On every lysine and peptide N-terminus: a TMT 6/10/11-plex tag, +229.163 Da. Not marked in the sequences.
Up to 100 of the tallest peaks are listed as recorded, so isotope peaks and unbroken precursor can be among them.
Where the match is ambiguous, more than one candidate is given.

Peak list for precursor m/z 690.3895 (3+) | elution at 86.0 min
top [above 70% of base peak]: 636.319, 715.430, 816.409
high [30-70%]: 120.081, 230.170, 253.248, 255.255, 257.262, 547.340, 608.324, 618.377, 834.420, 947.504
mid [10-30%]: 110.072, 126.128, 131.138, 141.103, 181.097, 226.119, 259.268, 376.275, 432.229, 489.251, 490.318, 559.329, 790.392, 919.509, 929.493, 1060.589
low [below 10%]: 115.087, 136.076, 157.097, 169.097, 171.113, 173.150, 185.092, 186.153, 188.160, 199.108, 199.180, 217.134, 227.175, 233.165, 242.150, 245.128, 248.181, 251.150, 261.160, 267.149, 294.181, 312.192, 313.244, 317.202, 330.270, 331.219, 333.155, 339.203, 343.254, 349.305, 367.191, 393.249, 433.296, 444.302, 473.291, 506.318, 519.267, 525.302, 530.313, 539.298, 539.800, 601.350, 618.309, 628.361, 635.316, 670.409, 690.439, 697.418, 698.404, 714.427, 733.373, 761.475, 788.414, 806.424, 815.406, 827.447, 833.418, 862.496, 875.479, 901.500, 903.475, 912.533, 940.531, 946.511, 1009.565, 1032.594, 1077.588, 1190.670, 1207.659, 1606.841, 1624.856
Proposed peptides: {"SDGFPTLLFFPAGNK": "99%"}
Modified residues: only the fixed ones; Molecular formula: C93[13C]8H151N19[15N]2O25; Calculated mass: 2068.1399 Da; Matched intensity: 74%; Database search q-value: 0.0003; Source protein: Protein disulfide-isomerase (KIW84_057702, A0A9D4X3V5); Precursor neutral mass: 2068.147 Da; Order taken from the database: none
Ion assignments: 120.081 [Imm-F] | 126.128 [tag reporter] | 131.138 [tag reporter] | 141.103 [internal-PA-28] | 169.097 [internal-PA] | 171.113 [internal-PT-28] | 181.097 [internal-PT-18] | 199.108 [internal-PT] | 199.180 [internal-LL-28] | 217.134 [internal-FP-28] | 226.119 [internal-PAG] | 227.175 [internal-LL] | 230.170 [tag ion] | 233.165 [internal-LF-28] | 245.128 [internal-FP] | 261.160 [internal-LF] | 294.181 [internal-PTL-18] | 312.192 [internal-PTL] | 317.202 [b1] | 376.275 [y1] | 432.229 [b2] | 473.291 [y2-17] | 489.251 [b3] | 490.318 [y2] | 530.313 [y3-17] | 547.340 [y3] | 601.350 [y4-17] | 608.324 [a4] | 618.309 [b4-18] | 618.377 [y4] | 636.319 [b4] | 698.404 [y5-17] | 715.430 [y5] | 733.373 [b5] | 806.424 [a6] | 816.409 [b6-18] | 834.420 [b6] | 862.496 [y6] | 919.509 [a7] | 929.493 [b7-18] | 947.504 [b7] | 1009.565 [y7] | 1032.594 [a8] | 1060.589 [b8] | 1207.659 [b9]

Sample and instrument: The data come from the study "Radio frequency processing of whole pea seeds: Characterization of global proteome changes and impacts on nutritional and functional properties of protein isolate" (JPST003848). This one is from Lathyrus oleraceus subsp. oleraceus. Recorded for this sample: material: seed protein isolate. Digestion of the proteins employed trypsin. MS instrument: Q Exactive.